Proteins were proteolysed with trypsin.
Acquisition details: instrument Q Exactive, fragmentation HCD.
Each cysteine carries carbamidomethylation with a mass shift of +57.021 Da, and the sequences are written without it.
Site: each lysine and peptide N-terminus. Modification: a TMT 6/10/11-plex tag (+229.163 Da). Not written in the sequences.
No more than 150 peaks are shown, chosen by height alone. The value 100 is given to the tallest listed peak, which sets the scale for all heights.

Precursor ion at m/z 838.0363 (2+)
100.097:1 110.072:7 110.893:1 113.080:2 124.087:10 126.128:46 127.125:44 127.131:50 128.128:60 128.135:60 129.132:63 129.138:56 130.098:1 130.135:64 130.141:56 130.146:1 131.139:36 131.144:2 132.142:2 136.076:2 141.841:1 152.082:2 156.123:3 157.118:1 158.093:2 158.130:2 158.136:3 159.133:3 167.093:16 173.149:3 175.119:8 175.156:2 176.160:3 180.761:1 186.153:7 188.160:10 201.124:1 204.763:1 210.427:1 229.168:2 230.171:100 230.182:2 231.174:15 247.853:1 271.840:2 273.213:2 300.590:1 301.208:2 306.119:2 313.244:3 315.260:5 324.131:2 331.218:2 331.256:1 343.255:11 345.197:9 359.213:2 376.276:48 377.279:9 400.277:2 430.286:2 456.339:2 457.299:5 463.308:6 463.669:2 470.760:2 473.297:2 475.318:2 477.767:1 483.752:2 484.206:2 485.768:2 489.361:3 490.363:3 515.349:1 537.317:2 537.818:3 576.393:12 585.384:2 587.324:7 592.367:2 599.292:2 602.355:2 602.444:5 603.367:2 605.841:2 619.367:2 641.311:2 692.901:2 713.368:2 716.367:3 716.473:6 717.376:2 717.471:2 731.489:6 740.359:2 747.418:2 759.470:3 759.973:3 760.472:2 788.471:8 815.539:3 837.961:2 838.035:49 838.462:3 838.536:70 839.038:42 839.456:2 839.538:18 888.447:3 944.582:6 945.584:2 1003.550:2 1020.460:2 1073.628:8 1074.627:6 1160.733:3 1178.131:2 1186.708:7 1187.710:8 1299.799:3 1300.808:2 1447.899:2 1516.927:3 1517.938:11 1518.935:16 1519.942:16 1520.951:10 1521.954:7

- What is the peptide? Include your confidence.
  EKVEELIK (0.99)

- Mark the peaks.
  reporter ion: 126.128
reporter ion: 127.125
reporter ion: 127.131
reporter ion: 128.128
reporter ion: 128.135
reporter ion: 129.132
reporter ion: 129.138
reporter ion: 130.135
reporter ion: 130.141
reporter ion: 130.146
reporter ion: 131.139
reporter ion: 131.144
reporter ion isotope: 132.142
tag ion: 230.171
tag ion isotope: 231.174
a1: 331.218
b1: 359.213
y1: 376.276
y1 isotope: 377.279
y2: 489.361
b5++: 537.317
b5++ isotope: 537.818
y3: 602.444
b2: 716.473
b2 isotope: 717.471
y4: 731.489
b3: 815.539
p++: 838.035
p++ isotope: 838.536
p++ 2nd isotope: 839.038
p++ 3rd isotope: 839.538
b4: 944.582
b4 isotope: 945.584
b5: 1073.628
b5 isotope: 1074.627
b6: 1186.708
b6 isotope: 1187.710
b7: 1299.799
b7 isotope: 1300.808

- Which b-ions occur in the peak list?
  b1, b2, b3, b4, b5, b6 and b7.

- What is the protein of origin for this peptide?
  DNA topoisomerase 2-beta (Top2b, Q64511), residues 1145 to 1152.

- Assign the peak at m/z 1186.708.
  Assignment for m/z 1186.708: b6, i.e. the first 6 residues (EKVEEL), charge 1+.